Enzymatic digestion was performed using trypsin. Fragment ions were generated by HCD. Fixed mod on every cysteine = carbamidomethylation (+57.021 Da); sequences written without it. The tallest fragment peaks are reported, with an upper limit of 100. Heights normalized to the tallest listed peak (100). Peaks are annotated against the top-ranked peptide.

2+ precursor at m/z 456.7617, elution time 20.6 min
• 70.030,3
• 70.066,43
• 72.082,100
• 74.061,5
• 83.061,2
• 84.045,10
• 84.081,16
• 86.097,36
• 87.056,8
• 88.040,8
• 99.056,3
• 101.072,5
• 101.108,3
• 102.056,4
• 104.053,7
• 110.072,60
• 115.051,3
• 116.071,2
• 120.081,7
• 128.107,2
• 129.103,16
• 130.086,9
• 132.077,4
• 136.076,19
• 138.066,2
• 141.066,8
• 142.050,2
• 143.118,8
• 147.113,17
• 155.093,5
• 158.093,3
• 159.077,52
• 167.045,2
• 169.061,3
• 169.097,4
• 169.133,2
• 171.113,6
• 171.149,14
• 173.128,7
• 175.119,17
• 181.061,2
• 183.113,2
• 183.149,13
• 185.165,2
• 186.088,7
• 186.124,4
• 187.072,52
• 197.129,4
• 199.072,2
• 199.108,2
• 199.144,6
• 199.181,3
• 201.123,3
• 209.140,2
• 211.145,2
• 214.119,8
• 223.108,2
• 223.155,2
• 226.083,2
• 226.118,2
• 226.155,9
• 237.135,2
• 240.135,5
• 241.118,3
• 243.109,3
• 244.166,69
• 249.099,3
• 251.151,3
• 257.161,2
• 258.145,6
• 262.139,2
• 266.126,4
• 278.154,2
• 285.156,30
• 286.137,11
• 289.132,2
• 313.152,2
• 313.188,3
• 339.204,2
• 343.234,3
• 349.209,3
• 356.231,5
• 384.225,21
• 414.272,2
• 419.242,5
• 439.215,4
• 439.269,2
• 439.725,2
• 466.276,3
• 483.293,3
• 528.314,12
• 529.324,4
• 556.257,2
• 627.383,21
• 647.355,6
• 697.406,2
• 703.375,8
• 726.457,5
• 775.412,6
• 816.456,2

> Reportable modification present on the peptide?
No.

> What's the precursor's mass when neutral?
Result 911.509 Da; calc: (m/z − 1.00728) × 2.

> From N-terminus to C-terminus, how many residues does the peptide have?
A total of 9 residues.

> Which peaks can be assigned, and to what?
immonium V 72.082
y2 244.166
b2 187.072
a2 159.077
immonium P 70.066
int VNA 285.156
y6 627.383
int AVVN 384.225
y1 147.113
immonium K-NH3 84.081
y1-H2O 129.103
int VV-CO 171.149
y5 528.314
b3 286.137
y1-NH3 130.086
y2-H2O 226.155
immonium N 87.056
a1 88.040
int AV-CO 143.118
int VN 214.119
int NA 186.088
a3 258.145
int VV 199.144
int AV 171.113
y7 726.457
int VN-CO 186.124
int VP 197.129
int VVN 313.188
int NA-CO 158.093
immonium K 101.108
y3 343.234
b2-H2O 169.061
y4 414.272
int VP-CO 169.133

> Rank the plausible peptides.
DAVVNAVPK
Match confidence: almost certain

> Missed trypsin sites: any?
The peptide contains none.

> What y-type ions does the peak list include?
y1, y2, y3, y4, y5, y6 and y7.